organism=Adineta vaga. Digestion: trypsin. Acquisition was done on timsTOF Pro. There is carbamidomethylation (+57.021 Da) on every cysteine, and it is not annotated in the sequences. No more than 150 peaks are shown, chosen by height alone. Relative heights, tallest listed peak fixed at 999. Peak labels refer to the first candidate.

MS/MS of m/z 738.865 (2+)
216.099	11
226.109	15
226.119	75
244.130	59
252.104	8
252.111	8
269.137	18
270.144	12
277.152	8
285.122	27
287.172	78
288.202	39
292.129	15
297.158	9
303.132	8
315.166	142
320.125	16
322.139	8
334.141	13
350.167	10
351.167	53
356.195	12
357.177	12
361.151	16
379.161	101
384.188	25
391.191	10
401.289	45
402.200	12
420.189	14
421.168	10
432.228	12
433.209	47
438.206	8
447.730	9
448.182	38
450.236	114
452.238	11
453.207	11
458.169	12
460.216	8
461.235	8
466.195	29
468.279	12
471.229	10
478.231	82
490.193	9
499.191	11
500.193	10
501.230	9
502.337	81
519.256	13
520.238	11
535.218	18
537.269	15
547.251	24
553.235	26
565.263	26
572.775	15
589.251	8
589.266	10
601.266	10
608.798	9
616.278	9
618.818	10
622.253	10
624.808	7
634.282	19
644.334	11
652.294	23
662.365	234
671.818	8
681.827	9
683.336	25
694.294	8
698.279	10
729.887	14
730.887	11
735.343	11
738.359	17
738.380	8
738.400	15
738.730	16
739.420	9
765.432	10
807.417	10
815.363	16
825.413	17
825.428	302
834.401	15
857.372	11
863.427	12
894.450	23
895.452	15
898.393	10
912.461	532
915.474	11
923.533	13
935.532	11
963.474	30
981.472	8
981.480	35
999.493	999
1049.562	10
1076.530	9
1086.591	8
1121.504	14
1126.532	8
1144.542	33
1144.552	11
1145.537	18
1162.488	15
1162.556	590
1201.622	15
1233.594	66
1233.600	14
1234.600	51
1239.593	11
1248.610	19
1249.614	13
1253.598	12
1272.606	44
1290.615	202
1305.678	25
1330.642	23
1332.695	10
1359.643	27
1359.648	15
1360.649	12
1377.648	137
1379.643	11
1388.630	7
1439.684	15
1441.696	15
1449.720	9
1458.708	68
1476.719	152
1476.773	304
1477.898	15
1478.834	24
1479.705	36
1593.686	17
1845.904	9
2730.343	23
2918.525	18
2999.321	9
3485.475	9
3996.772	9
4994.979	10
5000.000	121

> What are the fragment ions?
y8 999.493, y9 1162.556, y7 912.461, y6 825.428, y5 662.365, y11 1290.615, parent 1476.719, b4 315.166, y12 1377.648, a5 450.236, int(SGAY) 379.161, b5 478.231, y4 502.337, a4 287.172, b3-H2O 226.119, y10 1233.594, b3 244.130, y10 M+1 1234.600, y3 401.289, y11-H2O 1272.606, y2 288.202, y8-H2O 981.480, y9-H2O 1144.542, y12-H2O 1359.643, b6 565.263, b6-H2O 547.251, b7 652.294, y7-H2O 894.450, b7-H2O 634.282, y9-H2O M+1 1145.537, b8 815.363, y9-H2O++ 572.775, int(GAY) 292.129, a6 537.269, y7-H2O M+1 895.452, y12-H2O M+1 1360.649, int(SGA) 216.099, y6-H2O 807.417, y7-H2O++ 447.730, b4-H2O 297.158, int(AYS) 322.139, b5-H2O 460.216

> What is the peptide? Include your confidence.
VSGAYSSYCTIIR
Match confidence: confident
Alternatives: none in contention

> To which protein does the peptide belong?
Sodefrin repeats A (B3G3Z6), residues 1088 to 1100 (not unique: other genes encoding it, 1).

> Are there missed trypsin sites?
None were missed.